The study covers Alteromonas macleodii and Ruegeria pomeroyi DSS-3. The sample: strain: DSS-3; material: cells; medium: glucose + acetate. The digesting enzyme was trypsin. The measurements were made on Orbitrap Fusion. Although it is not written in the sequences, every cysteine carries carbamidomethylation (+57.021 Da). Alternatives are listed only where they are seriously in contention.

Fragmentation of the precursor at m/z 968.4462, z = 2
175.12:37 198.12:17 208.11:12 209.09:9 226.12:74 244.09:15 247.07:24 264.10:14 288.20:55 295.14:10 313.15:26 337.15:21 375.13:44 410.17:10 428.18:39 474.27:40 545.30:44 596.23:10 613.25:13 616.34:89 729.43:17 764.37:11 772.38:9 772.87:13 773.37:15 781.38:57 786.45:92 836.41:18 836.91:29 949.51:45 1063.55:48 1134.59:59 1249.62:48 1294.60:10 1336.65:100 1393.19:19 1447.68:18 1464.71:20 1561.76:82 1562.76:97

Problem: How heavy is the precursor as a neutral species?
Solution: Result 1934.878 Da; calc: (m/z − 1.00728) × 2.

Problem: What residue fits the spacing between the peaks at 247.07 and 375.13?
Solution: Difference 128.06, in line with glutamine (Q) (residue mass 128.06).

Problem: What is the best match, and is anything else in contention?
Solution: MDQPQSDANYGIAAGELR, 0.99

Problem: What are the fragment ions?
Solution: 175.12 y1 +R; 288.20 y2 +L; 474.27 y4 +GE; 545.30 y5 +A; 616.34 y6 +A; 729.43 y7 +I; 786.45 y8 +G; 949.51 y9 +Y; 1063.55 y10 +N; 1134.59 y11 +A; 1249.62 y12 +D; 1336.65 y13 +S; 1464.71 y14 +Q; 1561.76 y15 +P; 781.38 y15++; 247.07 b2 +MD; 375.13 b3 +Q; 1447.68 y14-NH3; 772.38 y15-H2O++; 772.87 y15-NH3++; 836.41 y16-H2O++; 198.12 int QP-CO; 226.12 int QP; 244.09 int DQ; 295.14 int PQS-H2O; 313.15 int PQS; 428.18 int PQSD; 613.25 int PQSDAN; 773.37 y15-NH3++ isotope; 836.91 y16-H2O++ isotope; 1562.76 y15 isotope